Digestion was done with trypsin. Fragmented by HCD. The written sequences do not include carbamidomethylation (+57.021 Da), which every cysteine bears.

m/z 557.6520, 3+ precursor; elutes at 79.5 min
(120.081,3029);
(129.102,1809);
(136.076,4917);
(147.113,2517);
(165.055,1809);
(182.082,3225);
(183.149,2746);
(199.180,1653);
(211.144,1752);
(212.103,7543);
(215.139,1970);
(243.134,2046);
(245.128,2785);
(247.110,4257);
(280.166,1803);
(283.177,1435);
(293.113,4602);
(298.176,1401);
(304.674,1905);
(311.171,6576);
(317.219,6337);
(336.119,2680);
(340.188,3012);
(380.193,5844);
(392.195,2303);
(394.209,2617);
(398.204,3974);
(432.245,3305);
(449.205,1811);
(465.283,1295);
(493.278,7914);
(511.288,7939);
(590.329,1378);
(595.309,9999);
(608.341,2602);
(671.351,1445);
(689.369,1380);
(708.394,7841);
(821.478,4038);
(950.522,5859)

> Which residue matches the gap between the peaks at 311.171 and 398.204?
The distance between the peaks is 87.033, which fits the residue mass of serine (S), 87.032.

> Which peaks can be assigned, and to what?
147.113 y1 +K
317.219 y3 +GL
432.245 y4 +D
595.309 y5 +Y
708.394 y6 +I
821.478 y7 +I
950.522 y8 +E
212.103 b2 +PN
311.171 b3 +V
398.204 b4 +S
511.288 b5 +I
608.341 b6 +P
129.102 y1-H2O
380.193 b4-H2O
493.278 b5-H2O
590.329 b6-H2O
283.177 a3
183.149 int IP-CO
211.144 int IP
215.139 int IE-CO
243.134 int IE
280.166 int SIP-H2O
298.176 int SIP
336.119 int YDG
340.188 int PIE
449.205 int IYDG
136.076 imm Y

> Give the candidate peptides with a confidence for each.
* PNVSIPIEIIYDGLK [very strong, 99%]